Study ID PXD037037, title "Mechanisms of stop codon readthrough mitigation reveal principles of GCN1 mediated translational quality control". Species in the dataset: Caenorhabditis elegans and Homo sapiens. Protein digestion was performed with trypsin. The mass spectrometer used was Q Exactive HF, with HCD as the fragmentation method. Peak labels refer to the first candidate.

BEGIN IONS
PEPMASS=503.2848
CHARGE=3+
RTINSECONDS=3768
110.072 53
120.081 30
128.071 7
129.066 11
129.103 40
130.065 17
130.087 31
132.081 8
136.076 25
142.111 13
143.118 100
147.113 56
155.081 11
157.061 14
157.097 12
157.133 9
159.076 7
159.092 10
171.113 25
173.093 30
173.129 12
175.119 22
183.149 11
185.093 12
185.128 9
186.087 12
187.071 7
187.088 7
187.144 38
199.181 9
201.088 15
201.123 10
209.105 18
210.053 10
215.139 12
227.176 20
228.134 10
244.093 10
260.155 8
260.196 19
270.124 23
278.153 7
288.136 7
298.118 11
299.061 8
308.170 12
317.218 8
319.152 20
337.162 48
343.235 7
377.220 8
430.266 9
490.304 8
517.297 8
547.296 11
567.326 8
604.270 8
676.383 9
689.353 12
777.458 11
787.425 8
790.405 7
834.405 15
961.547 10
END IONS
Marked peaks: 147.113 (y(1) +K), 343.235 (y(3) +PV), 430.266 (y(4) +S), 567.326 (y(5) +H), 777.458 (y(7) +PL), 961.547 (y(9) +PS), 209.105 (b(2) +HA), 337.162 (b(3) +Q), 547.296 (b(5) +PL), 129.103 (y(1)-H2O), 130.087 (y(1)-NH3), 319.152 (b(3)-H2O), 110.072 (H immonium)
Potential peptides:
- HAQPLPSPLHSPVK, probability 0.99
Elemental formula: C69H110N20O18
Calculated mass: 1506.8307 Da
Bond coverage: 8 of 13
Observed mass: 1506.833 Da
Order not shown by the fragments: H1-A2, P4-L5, P6-S7, P8-L9, P12-V13